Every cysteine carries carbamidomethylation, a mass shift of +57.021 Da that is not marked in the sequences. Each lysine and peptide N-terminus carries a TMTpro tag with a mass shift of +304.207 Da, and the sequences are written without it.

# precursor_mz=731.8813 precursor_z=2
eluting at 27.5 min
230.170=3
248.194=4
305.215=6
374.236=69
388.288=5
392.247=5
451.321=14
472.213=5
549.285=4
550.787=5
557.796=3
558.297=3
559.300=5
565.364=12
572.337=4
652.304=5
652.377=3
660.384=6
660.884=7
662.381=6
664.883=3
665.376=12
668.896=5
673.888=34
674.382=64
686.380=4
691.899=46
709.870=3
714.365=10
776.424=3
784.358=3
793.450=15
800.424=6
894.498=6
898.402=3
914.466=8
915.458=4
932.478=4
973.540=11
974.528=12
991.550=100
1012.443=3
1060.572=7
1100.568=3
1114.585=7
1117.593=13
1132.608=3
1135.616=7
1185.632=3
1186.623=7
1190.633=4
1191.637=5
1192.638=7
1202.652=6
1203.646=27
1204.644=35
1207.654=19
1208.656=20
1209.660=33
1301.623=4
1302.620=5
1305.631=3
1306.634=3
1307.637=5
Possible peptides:
- S(ph)PTNNNK (confident, 99%)
Chemical formula: C46[13C]14H102N13[15N]4O22P; Calculated monoisotopic mass: 1461.7474 Da; Mass error: +0.4 ppm; Bond coverage: 6 of 6; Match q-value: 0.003; Source protein: Ubiquitin carboxyl-terminal hydrolase, putative (PF3D7_0726500, Q8IBJ1); Residues: 1356-1362; Species: Plasmodium falciparum; Precursor neutral mass: 1461.748 Da; Residues whose order the peaks leave open: none
Explained peaks: 451.32: y1, 565.36: y2, 793.45: y4, 894.50: y5, 991.55: y6, 472.21: b1, 784.36: b4, 898.40: b5, 1012.44: b6, 662.38: y3-NH3, 776.42: y4-NH3, 973.54: y6-H2O, 974.53: y6-NH3, 572.34: b3-H3PO4, 652.30: b3-H2O, 686.38: b4-H3PO4, 800.42: b5-H3PO4, 914.47: b6-H3PO4, 305.22: tag ion

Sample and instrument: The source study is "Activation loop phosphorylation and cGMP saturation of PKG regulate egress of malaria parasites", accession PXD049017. Organism of origin: Plasmodium falciparum 3D7. The sample: strain: 3D7; material: schizonts; treatment: compound 2 for 2 h then washout for 15 min; extract: phosphopeptides (SMOAC TiO2 and Fe-NTA), high pH reversed-phase fraction; tmt mix: PKG-GFP control, pkg T695A and pkg T695E lines (rapamycin treated), 3 biological x 2 technical replicates; fraction: 4. Protein digestion was performed with trypsin. MS instrument: Orbitrap Eclipse | fragmentation: CID.